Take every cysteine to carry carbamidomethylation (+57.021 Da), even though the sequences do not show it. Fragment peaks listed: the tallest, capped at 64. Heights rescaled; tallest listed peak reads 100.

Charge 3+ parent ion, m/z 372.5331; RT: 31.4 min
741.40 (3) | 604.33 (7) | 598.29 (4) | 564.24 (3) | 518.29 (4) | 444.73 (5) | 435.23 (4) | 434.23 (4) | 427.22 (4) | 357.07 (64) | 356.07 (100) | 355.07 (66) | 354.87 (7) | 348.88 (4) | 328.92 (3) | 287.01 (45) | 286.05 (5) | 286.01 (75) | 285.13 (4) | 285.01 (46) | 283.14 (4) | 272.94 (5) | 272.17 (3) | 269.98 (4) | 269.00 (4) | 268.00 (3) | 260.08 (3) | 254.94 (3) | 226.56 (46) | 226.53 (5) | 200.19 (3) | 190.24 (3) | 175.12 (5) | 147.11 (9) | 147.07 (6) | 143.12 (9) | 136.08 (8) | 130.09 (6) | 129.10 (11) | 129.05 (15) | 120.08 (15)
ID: GGLFHGITGEK (0.90)
Calculated mass: 1114.5771 Da
Mass error: +0.3 ppm
Explained intensity: 9%
Bond coverage: 5 of 10
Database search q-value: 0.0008
Source protein: acetylglutamate kinase (FOMPIDRAFT_1025150, S8DVF7)
Protein positions: 261-271
Residues the ladder does not order: G1-L3, G6-I7, T8-E10
Matched peaks: 147.11 y1; 434.23 y4; 604.33 y6; 741.40 y7; 444.73 y8^2+; 129.10 y1-H2O; 130.09 y1-NH3; 120.08 imm(F)

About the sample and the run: This one is from Fomitopsis pinicola. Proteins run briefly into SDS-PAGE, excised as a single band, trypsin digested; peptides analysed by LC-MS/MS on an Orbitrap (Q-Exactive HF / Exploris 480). Proteins were subjected to digestion with trypsin. Mass spectrometer used: Orbitrap Exploris 480.